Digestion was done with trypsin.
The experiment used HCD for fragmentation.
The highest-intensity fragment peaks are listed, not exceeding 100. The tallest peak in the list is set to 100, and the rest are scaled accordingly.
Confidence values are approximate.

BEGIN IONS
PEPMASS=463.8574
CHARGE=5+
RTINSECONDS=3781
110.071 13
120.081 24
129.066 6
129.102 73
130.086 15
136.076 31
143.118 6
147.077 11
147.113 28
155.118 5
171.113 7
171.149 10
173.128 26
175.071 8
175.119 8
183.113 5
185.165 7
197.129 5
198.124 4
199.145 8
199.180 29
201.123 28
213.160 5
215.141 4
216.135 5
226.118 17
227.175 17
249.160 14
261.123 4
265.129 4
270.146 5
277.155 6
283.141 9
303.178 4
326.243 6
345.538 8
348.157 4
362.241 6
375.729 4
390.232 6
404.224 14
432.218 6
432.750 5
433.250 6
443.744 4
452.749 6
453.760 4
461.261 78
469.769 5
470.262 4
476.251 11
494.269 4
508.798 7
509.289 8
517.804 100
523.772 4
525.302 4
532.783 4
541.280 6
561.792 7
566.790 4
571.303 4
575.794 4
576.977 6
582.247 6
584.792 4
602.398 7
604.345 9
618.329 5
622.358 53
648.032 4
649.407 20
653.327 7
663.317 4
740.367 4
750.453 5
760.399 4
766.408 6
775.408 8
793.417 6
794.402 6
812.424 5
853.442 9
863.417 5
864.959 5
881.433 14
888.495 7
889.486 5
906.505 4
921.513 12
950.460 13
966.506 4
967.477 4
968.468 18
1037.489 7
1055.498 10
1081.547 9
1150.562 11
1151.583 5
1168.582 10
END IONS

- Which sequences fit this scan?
  LSSSIVHEIDSILGNKPYSKK 99%

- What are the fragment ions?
  110.07 H immonium | 129.10 y1-H2O | 130.09 y1-NH3 | 136.08 Y immonium | 143.12 internal LG-CO | 147.08 internal SS-CO | 147.11 y1 | 171.11 internal LG | 173.13 a2 | 175.07 internal SS | 183.11 b2-H2O | 185.17 internal IV-CO | 198.12 internal SK-H2O | 199.18 internal IL-CO | 201.12 b2 | 213.16 internal IV | 216.14 internal SK | 227.18 internal IL | 261.12 internal PY | 270.15 b3-H2O | 345.54 y9+++ | 348.16 internal PYS | 362.24 y3 | 375.73 y6++ | 432.75 y7++ | 452.75 y8-NH3++ | 461.26 y8++ | 470.26 b5-H2O | 476.25 internal KPYS | 508.80 y9-H2O++ | 509.29 y9-NH3++ | 517.80 y9++ | 525.30 y4 | 541.28 b10++ | 575.79 b11-H2O++ | 576.98 y15+++ | 584.79 b11++ | 604.35 y5-H2O | 622.36 y5 | 750.45 y6 | 853.44 b8 | 864.96 y15++ | 921.51 y8 | 1081.55 b10 | 1150.56 b11-H2O | 1168.58 b11

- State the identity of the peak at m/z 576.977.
  The ion y15+++ accounts for m/z 576.977: the last 15 residues (HEIDSILGNKPYSKK), charge 3+.